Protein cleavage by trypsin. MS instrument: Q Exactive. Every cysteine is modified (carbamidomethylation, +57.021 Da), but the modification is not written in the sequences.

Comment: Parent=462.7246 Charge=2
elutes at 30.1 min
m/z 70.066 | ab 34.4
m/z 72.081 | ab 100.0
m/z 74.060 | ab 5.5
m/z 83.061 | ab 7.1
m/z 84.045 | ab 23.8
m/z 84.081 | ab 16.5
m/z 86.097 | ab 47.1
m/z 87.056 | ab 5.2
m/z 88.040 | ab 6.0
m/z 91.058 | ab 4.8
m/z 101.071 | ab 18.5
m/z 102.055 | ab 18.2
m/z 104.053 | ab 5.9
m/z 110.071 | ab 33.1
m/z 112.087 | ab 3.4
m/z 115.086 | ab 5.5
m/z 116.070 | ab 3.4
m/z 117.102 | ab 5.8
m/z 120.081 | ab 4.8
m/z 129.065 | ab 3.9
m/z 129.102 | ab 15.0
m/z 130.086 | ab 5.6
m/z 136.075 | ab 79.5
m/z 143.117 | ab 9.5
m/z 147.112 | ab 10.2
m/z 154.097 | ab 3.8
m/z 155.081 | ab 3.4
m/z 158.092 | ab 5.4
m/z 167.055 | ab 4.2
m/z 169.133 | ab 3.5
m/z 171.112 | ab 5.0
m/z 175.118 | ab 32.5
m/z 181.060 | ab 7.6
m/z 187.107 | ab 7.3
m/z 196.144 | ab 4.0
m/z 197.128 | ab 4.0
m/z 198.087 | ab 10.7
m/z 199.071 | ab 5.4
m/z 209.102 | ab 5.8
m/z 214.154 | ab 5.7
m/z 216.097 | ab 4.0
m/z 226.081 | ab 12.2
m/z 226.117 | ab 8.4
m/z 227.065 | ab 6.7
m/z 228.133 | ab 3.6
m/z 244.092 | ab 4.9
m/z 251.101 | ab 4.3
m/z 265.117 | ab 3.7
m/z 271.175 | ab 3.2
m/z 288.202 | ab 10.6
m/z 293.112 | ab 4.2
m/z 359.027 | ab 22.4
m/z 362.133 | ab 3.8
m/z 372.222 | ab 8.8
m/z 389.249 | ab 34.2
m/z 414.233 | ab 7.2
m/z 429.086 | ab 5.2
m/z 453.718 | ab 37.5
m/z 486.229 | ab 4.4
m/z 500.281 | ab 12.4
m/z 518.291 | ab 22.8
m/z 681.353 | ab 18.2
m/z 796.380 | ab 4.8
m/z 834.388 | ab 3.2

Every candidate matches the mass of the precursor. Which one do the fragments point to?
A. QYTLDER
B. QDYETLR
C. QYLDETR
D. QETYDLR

B - QDYETLR. Matching b and y ions: 2 for A, 7 for B, 2 for C and 3 for D.

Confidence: secure, 99%
Peak identities: 74.060 is imm(T) | 84.045 is imm(E-H2O) | 86.097 is imm(L/I) | 88.040 is imm(D) | 101.071 is a1 | 102.055 is imm(E) | 112.087 is imm(R-NH3) | 136.075 is imm(Y) | 158.092 is y1-NH3 | 175.118 is y1 | 216.097 is a2 | 226.081 is b2-H2O | 227.065 is b2-NH3 | 244.092 is b2 | 265.117 is internal YE-CO | 271.175 is y2-NH3 | 288.202 is y2 | 293.112 is internal YE | 372.222 is y3-NH3 | 389.249 is y3 | 453.718 is precursor-H2O²⁺ | 500.281 is y4-H2O | 518.291 is y4 | 681.353 is y5 | 796.380 is y6